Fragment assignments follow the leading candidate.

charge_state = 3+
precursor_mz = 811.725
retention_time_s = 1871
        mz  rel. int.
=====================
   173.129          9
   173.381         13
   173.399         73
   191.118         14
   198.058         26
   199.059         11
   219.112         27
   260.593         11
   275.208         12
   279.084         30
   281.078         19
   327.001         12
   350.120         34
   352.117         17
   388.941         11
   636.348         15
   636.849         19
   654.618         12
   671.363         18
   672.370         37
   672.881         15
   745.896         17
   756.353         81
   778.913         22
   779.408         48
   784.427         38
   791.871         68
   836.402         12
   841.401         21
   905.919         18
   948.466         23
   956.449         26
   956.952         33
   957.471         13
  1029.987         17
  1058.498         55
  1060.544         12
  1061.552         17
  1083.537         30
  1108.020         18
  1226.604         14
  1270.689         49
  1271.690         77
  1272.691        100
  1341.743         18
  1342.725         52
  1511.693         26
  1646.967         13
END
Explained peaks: y7 at 784.427, y10 +PSD at 1083.537, y14 at 1511.693, y14²⁺ at 756.353, y15²⁺ +A at 791.871, y16²⁺ +V at 841.401, y17²⁺ +E at 905.919, y18²⁺ +T at 956.449, y19²⁺ +F at 1029.987, y20²⁺ +G at 1058.498, y21²⁺ +V at 1108.020, b2 +AF at 219.112, a2 at 191.118, y18²⁺ M+1 at 956.952
Ranked matches: {"AFVGFTEVAPTDDPSDPEGTKPR": "90%"}
PTMs: none | Molecular formula: C107H161N27O38 | Theoretical neutral mass: 2432.1496 Da | Explained intensity: 35% | Bond coverage: 10 of 22 | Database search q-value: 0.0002 | Species: Ferrimicrobium acidiphilum | Measured neutral mass: 2432.153 Da

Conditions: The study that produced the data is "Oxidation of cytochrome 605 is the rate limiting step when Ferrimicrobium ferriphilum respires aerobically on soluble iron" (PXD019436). Species of origin: Ferrimicrobium acidiphilum DSM 19497. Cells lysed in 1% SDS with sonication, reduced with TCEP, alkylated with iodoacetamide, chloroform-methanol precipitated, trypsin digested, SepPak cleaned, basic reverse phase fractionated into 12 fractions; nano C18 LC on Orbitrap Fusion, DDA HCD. The proteins were cleaved with trypsin. Note that the data were acquired on Orbitrap Fusion with HCD fragmentation.